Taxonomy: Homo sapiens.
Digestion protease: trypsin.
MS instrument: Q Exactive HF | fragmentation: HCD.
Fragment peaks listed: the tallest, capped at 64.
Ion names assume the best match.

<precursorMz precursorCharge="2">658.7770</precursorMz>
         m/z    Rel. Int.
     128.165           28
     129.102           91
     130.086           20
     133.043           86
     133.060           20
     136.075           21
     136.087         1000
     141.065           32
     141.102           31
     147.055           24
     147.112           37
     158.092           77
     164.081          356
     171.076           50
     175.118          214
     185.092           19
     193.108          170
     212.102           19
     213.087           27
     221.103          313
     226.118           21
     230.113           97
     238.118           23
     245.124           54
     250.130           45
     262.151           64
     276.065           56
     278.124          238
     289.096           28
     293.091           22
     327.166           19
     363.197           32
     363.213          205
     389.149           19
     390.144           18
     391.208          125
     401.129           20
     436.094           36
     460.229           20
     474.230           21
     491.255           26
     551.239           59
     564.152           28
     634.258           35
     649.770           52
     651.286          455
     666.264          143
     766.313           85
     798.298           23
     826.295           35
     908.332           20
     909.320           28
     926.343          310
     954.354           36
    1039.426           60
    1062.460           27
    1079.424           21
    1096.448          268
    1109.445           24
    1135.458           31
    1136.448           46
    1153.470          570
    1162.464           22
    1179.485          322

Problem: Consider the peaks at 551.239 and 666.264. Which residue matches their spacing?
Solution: Spacing 115.025 -> aspartate (D), residue mass 115.027.

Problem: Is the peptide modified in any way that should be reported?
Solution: Yes (an acetaldehyde adduct on the N-terminus, carbamidomethylation on C5 and carbamidomethylation on C7).

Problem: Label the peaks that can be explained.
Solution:
| m/z | ion |
|---|---|
| 175.118 | y1 |
| 262.151 | y2 |
| 363.197 | y3 |
| 491.255 | y4 |
| 651.286 | y5 |
| 766.313 | y6 |
| 926.343 | y7 |
| 1039.426 | y8 |
| 1096.448 | y9 |
| 1153.470 | y10 |
| 164.081 | b1 |
| 221.103 | b2 |
| 278.124 | b3 |
| 391.208 | b4 |
| 551.239 | b5 |
| 666.264 | b6 |
| 826.295 | b7 |
| 954.354 | b8 |
| 158.092 | y1-NH3 |
| 245.124 | y2-NH3 |
| 474.230 | y4-NH3 |
| 634.258 | y5-NH3 |
| 908.332 | y7-H2O |
| 909.320 | y7-NH3 |
| 1079.424 | y9-NH3 |
| 1135.458 | y10-H2O |
| 1136.448 | y10-NH3 |
| 136.087 | a1 |
| 193.108 | a2 |
| 250.130 | a3 |
| 363.213 | a4 |
| 798.298 | a7 |
| 649.770 | p-H2O 2+ |
| 212.102 | int QT-H2O |
| 230.113 | int QT |
| 276.065 | int C[Carbamidomethyl]D |
| 289.096 | int C[Carbamidomethyl]Q |
| 389.149 | int IC[Carbamidomethyl]D |
| 390.144 | int C[Carbamidomethyl]QT |
| 436.094 | int C[Carbamidomethyl]DC[Carbamidomethyl] |
| 564.152 | int C[Carbamidomethyl]DC[Carbamidomethyl]Q |
| 133.043 | imm. C(cam) |

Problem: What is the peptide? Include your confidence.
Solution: [Delta:H(2)C(2)]-HGGIC[Carbamidomethyl]DC[Carbamidomethyl]QTSR
ID confidence: good
Other candidates: none

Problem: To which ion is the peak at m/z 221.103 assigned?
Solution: That's b2 at m/z 221.103, in other words the first 2 residues (HG), charge 1+.

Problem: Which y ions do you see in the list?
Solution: y1, y2, y3, y4, y5, y6, y7, y8, y9 and y10.